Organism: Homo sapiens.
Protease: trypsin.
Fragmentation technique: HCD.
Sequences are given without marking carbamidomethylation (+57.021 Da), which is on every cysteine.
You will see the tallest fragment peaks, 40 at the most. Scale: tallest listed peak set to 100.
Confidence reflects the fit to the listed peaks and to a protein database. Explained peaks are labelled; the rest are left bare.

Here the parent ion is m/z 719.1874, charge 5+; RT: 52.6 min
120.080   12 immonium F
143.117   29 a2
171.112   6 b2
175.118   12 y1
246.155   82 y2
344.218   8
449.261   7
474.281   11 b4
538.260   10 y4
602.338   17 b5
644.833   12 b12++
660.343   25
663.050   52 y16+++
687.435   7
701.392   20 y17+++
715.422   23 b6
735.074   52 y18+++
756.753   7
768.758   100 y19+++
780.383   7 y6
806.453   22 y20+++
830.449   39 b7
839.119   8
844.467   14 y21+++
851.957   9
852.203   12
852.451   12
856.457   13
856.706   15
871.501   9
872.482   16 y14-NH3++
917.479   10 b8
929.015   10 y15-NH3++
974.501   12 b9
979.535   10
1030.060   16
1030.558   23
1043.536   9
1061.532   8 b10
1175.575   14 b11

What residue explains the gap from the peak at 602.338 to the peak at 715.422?
gap=113.084; residue=leucine or isoleucine (L/I); residue mass=113.084

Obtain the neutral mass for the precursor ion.
3590.901 Da, calculated as (m/z − 1.00728) × 5.

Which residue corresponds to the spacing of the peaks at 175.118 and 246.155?
Gap of 71.037 observed, consistent with residue mass 71.037 for alanine (A).

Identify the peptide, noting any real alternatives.
GIFRQIDSGSNLTTDLIVQRIITNRLEYEAR
How sure: high
Runners-up: n/a